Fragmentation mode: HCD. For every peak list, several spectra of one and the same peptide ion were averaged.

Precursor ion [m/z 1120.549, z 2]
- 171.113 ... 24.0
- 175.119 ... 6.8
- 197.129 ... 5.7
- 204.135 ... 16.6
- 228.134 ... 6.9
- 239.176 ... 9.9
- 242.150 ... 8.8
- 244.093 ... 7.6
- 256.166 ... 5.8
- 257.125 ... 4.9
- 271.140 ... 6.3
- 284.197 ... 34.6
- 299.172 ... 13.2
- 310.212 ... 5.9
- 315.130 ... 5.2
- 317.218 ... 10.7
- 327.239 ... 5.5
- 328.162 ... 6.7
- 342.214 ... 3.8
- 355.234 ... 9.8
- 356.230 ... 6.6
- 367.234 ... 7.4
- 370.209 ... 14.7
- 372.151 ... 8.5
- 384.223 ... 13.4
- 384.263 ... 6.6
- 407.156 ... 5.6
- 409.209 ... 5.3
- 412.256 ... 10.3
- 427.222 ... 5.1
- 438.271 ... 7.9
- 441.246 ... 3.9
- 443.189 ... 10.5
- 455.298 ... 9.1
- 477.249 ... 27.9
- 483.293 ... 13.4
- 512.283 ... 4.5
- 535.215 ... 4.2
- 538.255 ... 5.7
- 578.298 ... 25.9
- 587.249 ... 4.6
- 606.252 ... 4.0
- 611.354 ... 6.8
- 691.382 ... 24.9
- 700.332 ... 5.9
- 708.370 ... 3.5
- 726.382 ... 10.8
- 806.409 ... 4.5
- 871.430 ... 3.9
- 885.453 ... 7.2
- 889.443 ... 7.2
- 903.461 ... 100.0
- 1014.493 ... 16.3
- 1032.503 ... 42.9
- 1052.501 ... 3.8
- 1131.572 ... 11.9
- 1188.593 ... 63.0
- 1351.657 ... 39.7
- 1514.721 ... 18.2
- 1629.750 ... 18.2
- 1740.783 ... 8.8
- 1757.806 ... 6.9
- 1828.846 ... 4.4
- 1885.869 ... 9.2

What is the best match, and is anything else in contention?
VALAGAQDYYGVEPDLTC[Carbamidomethyl]LGK
Reliability: firm
Also possible: -

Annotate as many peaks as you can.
{"b2+": 171.113, "y2+": 204.135, "int. LAG": 242.150, "int. QD": 244.093, "int. ALA": 256.166, "int. GAQ": 257.125, "b3+": 284.197, "int. AQD": 315.130, "y3+": 317.218, "a4+": 327.239, "int. AGAQ": 328.162, "b4+": 355.234, "int. GAQD": 372.151, "a5+": 384.263, "int. QDY": 407.156, "b5+": 412.256, "int. PDLT": 427.222, "a6+": 455.298, "y4+": 477.249, "b6+": 483.293, "y5+": 578.298, "int. PDLTC[Carbamidomethyl]": 587.249, "b7+": 611.354, "y6+": 691.382, "int. PDLTC[Carbamidomethyl]L": 700.332, "b8-H2O+": 708.370, "b8+": 726.382, "y7+": 806.409, "b9-H2O+": 871.430, "y8-H2O+": 885.453, "b9+": 889.443, "y8+": 903.461, "y9-H2O+": 1014.493, "y9+": 1032.503, "b10+": 1052.501, "y10+": 1131.572, "y11+": 1188.593, "y12+": 1351.657, "y13+": 1514.721, "y14+": 1629.750, "y15-NH3+": 1740.783, "y15+": 1757.806, "y16+": 1828.846, "y17+": 1885.869}

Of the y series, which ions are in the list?
y2, y3, y4, y5, y6, y7, y8, y9, y10, y11, y12, y13, y14, y15, y16 and y17.

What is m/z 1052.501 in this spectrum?
m/z 1052.501 corresponds to b10+, i.e. the first 10 residues (VALAGAQDYY), charge 1+.

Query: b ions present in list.
b2, b3, b4, b5, b6, b7, b8, b9 and b10.